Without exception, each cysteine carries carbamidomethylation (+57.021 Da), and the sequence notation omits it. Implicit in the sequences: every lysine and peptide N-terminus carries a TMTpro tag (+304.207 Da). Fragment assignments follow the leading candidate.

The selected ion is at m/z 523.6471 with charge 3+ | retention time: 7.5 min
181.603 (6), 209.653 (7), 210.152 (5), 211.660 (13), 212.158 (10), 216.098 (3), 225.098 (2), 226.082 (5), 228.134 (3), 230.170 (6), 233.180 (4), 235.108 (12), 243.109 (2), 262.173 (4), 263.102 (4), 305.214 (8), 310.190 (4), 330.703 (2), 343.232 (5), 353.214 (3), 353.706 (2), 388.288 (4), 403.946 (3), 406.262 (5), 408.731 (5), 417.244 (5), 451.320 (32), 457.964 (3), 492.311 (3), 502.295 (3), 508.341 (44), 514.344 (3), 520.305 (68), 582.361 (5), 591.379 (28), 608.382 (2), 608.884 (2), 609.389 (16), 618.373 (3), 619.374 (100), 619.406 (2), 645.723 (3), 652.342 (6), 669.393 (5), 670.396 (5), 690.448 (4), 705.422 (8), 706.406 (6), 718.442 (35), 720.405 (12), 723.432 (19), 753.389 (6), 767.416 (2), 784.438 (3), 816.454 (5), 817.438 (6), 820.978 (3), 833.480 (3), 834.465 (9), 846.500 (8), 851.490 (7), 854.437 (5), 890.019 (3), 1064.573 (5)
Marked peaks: 451.320 [y1], 508.341 [y2], 609.389 [y3], 723.432 [y4], 851.490 [y5], 406.262 [b1], 520.305 [b2], 619.374 [b3], 718.442 [b4], 846.500 [b5], 705.422 [y4-H2O], 706.406 [y4-NH3], 353.214 [y4-H2O++], 353.706 [y4-NH3++], 833.480 [y5-H2O], 834.465 [y5-NH3], 417.244 [y5-H2O++], 502.295 [b2-H2O], 492.311 [a2], 591.379 [a3], 690.448 [a4], 216.098 [NT internal], 228.134 [VQ internal], 243.109 [QN internal], 305.214 [cleaved tag]
Peptide call: TNVVQNTGK
Conf.: high, 99%
Modified residues: only the fixed ones; Molecular formula: C55[13C]14H119N15[15N]4O21; Intensity explained: 69%; Bond coverage: 8 of 8; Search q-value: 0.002; Protein match: Protein Noxp20 (Fam114a1, Q9D281); Position in protein: 214-222; Precursor neutral mass: 1567.919 Da; Termini: one end was not made by the enzyme; Order not fixed by the main ion series: none

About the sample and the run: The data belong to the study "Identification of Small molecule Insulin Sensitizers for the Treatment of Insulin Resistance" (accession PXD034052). The sample was sourced from Mus musculus. Recorded for this sample: multiplex: pooled TMTpro-16plex channels of mixed experimental conditions. Protease for the digest: trypsin. Note that the data were acquired on Orbitrap Eclipse with HCD fragmentation.